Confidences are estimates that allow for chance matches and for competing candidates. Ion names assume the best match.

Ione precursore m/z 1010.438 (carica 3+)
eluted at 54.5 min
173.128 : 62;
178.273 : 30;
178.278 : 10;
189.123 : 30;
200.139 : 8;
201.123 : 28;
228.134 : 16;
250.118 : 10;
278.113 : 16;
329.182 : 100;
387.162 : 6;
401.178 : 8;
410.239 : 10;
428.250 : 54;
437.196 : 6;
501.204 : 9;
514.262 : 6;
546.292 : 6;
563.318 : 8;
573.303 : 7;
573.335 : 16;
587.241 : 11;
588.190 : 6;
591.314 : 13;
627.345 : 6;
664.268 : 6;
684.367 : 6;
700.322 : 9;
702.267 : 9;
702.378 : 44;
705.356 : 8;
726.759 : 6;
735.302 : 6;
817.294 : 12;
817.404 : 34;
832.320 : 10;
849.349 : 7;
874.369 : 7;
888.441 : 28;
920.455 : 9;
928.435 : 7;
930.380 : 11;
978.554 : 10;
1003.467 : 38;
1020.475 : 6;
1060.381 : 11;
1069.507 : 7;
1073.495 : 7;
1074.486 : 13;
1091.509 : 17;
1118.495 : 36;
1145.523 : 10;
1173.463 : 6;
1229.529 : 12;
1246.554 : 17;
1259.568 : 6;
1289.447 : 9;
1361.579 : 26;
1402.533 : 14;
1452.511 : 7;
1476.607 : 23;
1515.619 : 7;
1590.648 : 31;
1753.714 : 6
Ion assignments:
| m/z | ion |
|---|---|
| 189.123 | y_2 +LG |
| 573.335 | y_5 +RDL |
| 702.378 | y_6 +E |
| 817.404 | y_7 +D |
| 888.441 | y_8 +A |
| 1003.467 | y_9 +D |
| 1118.495 | y_10 +D |
| 1246.554 | y_11 +Q |
| 1361.579 | y_12 +D |
| 1476.607 | y_13 +D |
| 1590.648 | y_14 +N |
| 1753.714 | y_15 +Y |
| 201.123 | b_2 +SI |
| 329.182 | b_3 +Q |
| 428.250 | b_4 +V |
| 591.314 | b_5 +Y |
| 705.356 | b_6 +N |
| 1020.475 | b_9 +SNN |
| 1091.509 | b_10 +A |
| 684.367 | y_6-H2O |
| 1229.529 | y_11-NH3 |
| 410.239 | b_4-H2O |
| 573.303 | b_5-H2O |
| 1073.495 | b_10-H2O |
| 1074.486 | b_10-NH3 |
| 1145.523 | b_11-NH3 |
| 1259.568 | b_12-NH3 |
| 173.128 | a_2 |
| 563.318 | a_5 |
| 200.139 | int QV-CO |
| 228.134 | int QV |
| 250.118 | int YN-CO |
| 278.113 | int YN |
| 387.162 | int SNNA |
| 401.178 | int DER |
| 514.262 | int ERDL |
Call: SIQVYNSNNAANYNDDQDDADERDLLG (prob. 99%)
Modified residues: none
Elemental formula: C123H185N37O53
Calculated mass: 3028.2918 Da
Share of listed intensity explained: 75%
Organism: Saccharomyces cerevisiae
Termini: one end was not made by the enzyme

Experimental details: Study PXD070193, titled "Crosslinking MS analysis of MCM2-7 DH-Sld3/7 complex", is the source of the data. organism=Saccharomyces cerevisiae. The sample: run type: fraction series; material: purified MCM2-7 double hexamer-Sld3/Sld7 protein complex; treatment: BS3 crosslinking; dose: 5 mM BS3; extract: tryptic peptides, size exclusion enriched crosslinked peptides; fraction: SEC fraction 8. Digested with trypsin. Measurements were performed with Orbitrap Fusion Lumos as the instrument.